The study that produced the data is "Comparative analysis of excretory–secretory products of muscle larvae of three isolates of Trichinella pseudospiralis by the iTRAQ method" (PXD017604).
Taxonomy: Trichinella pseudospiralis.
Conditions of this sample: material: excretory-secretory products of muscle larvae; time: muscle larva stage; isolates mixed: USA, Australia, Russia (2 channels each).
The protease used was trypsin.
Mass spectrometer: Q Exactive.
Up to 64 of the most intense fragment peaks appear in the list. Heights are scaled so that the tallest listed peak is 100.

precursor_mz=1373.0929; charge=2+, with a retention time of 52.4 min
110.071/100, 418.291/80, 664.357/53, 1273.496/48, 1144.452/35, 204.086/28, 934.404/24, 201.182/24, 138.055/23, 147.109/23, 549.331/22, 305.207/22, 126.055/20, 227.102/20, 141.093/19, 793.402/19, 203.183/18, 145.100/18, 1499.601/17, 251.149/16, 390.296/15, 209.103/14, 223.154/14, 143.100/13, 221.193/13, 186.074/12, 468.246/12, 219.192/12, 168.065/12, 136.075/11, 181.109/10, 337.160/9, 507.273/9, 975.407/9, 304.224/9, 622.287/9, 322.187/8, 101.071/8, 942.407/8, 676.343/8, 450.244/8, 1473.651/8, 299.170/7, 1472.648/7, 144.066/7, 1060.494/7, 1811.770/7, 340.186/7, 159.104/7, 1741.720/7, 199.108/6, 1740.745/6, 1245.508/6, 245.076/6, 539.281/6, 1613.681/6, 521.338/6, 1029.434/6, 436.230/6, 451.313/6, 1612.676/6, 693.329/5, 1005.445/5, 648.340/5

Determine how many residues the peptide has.
Length: 21 residues.

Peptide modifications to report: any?
Yes, this peptide has an iTRAQ 8-plex tag on the N-terminus and methylthio (MMTS) blocking on C5.

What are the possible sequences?
#1 [iTRAQ8plex]-LMDEC[Methylthio]SDEPEIQAHLGQADYM: 99%

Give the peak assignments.
  101.071 immonium Q
  110.071 immonium H
  136.075 immonium Y
  181.109 int(AH-CO)
  199.108 int(EP-CO)
  209.103 int(AH)
  223.154 int(HL-CO)
  227.102 int(EP)
  245.076 int(DE)
  251.149 int(HL)
  299.170 int(LGQ)
  322.187 int(AHL)
  337.160 int(QAH)
  340.186 int(PEI)
  390.296 a1
  418.291 b1
  436.230 int(HLGQ)
  450.244 int(IQAH)
  468.246 int(PEIQ)
  521.338 a2
  539.281 int(PEIQA)
  549.331 b2
  664.357 b3
  793.402 b4
  934.404 y8
  942.407 b5
  1005.445 y9
  1029.434 b6
  1144.452 b7
  1245.508 a8
  1273.496 b8
  1472.648 y13
  1473.651 y13 M+1
  1499.601 b10
  1612.676 b11
  1613.681 b11 M+1
  1740.745 b12
  1811.770 b13

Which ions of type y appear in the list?
y8, y9 and y13.

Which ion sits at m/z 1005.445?
That peak, m/z 1005.445, is y9: the last 9 residues (AHLGQADYM), charge 1+.

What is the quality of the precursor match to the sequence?
That is an error of -1.2 ppm, since the calculated m/z is 1373.0945.